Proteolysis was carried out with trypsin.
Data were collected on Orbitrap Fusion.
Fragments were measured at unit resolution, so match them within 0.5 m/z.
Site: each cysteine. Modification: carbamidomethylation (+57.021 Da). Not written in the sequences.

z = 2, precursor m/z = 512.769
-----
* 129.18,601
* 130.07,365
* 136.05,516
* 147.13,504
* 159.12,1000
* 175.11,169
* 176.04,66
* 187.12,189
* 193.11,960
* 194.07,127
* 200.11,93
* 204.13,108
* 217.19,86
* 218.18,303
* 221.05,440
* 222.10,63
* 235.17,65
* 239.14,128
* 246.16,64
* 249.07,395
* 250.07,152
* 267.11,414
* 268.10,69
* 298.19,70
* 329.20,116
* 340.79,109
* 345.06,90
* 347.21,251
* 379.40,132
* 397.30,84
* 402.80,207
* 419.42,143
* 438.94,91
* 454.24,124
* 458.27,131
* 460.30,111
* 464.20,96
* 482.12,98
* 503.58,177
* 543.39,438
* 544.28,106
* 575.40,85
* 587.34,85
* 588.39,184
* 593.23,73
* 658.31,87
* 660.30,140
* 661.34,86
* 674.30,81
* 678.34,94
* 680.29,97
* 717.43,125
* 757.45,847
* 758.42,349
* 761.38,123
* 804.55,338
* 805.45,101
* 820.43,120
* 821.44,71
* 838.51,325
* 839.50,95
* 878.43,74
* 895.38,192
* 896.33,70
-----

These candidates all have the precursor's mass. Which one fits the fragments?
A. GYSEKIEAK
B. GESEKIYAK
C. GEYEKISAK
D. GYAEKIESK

Answer: A
Counting the matched b and y ions gives 11 for A, 7 for B, 6 for C and 6 for D.

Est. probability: 99%
Annotation: 129.18 is y1-H2O | 136.05 is immonium Y | 147.13 is y1 | 193.11 is a2 | 200.11 is y2-H2O | 218.18 is y2 | 221.05 is b2 | 329.20 is y3-H2O | 347.21 is y3 | 402.80 is y7 2+ | 460.30 is y4 | 588.39 is y5 | 660.30 is b6-H2O | 678.34 is b6 | 717.43 is y6 | 804.55 is y7 | 805.45 is y7 M+1 | 878.43 is b8